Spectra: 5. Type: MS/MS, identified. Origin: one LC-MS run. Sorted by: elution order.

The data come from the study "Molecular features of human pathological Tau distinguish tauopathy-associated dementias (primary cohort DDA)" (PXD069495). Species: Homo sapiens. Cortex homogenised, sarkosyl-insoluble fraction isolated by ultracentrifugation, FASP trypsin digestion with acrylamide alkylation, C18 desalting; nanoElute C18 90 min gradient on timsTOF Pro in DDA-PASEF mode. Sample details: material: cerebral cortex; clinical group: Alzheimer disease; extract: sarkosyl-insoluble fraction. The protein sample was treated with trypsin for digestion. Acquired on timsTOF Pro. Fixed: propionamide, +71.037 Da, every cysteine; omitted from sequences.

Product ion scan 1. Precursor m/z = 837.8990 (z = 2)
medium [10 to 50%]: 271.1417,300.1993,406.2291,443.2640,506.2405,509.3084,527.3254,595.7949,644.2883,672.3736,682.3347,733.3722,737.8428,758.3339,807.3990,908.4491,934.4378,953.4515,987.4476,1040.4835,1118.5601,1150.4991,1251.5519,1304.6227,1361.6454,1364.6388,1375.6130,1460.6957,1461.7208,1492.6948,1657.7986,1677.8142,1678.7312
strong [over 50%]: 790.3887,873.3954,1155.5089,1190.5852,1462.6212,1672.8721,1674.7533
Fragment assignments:
mz,ion
506.2405,y4
733.3722,y6
790.3887,y7
953.4515,y8
1040.4835,y9
1155.5089,y10
1462.6212,y13
ID: LVSGYDSYGNICGQK
Assignment confidence: very strong, 99%
Other possibilities: n/a

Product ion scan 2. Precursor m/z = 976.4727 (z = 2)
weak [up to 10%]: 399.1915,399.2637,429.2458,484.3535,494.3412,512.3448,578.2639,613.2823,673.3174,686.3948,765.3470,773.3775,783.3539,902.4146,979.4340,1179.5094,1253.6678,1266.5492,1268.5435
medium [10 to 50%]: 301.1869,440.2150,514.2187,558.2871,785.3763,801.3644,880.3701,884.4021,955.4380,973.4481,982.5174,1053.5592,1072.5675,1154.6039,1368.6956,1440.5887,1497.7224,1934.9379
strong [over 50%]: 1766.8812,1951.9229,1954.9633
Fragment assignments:
mz,ion
578.2639,y5
880.3701,y7
979.4340,y8
1179.5094,y10
1266.5492,y11
1440.5887,y12
399.2637,b4
512.3448,b5
686.3948,b6
1072.5675,b10
494.3412,b5-18
484.3535,a5
1951.9229,parent
ID: LLATLCSAEVCQCAEGK
Assignment confidence: strong, 90%
Other possibilities: n/a

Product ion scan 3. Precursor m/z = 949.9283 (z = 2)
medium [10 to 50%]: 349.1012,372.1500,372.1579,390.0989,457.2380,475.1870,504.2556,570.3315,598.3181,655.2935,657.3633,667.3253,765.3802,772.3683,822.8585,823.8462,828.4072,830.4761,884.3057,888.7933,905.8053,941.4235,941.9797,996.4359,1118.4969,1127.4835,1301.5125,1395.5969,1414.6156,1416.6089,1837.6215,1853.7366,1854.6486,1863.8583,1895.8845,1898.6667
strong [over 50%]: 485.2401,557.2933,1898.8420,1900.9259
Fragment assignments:
mz,ion
504.2556,y5
667.3253,y6
996.4359,y9
1127.4835,y10
1301.5125,y11
1414.6156,y12
372.1500,b4
485.2401,b5
598.3181,b6
772.3683,b7
1395.5969,b12
941.4235,parent-17(2+)
1898.8420,parent
ID: AGDQIICMDDVYGGTNR
Assignment confidence: strong, 90%
Other possibilities: n/a

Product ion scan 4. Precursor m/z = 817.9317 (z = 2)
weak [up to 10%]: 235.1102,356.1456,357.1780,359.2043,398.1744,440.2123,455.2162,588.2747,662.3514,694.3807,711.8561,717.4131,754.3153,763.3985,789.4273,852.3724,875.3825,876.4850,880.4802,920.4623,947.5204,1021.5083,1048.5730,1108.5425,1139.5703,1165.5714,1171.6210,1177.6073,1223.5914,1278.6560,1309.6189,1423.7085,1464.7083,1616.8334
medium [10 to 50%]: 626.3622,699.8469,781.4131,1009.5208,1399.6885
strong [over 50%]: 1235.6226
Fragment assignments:
mz,ion
662.3514,y5
763.3985,y6
876.4850,y7
947.5204,y8
1048.5730,y9
1177.6073,y10
1278.6560,y11
357.1780,b4
440.2123,b5-18
ID: VGEATETALTCLVEK
Assignment confidence: strong, 90%
Other possibilities: n/a

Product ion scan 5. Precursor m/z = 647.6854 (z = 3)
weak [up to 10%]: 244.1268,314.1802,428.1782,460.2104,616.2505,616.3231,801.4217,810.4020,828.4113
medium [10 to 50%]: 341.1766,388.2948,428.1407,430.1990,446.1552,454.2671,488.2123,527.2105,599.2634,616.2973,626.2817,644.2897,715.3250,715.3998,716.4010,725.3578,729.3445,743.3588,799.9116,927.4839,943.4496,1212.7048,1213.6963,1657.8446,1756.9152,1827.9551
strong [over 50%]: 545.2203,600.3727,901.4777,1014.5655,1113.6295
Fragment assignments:
mz,ion
388.2948,y3
600.3727,y5
715.3998,y6
901.4777,y7
1014.5655,y8
1113.6295,y9
1212.7048,y10
1657.8446,y15
1756.9152,y16
1827.9551,y17
729.3445,b8
828.4113,b9
927.4839,b10
810.4020,b9-18
454.2671,int. PDKL
ID: IAVGSDADVVIWDPDKLK
Assignment confidence: very strong, 99%
Other possibilities: n/a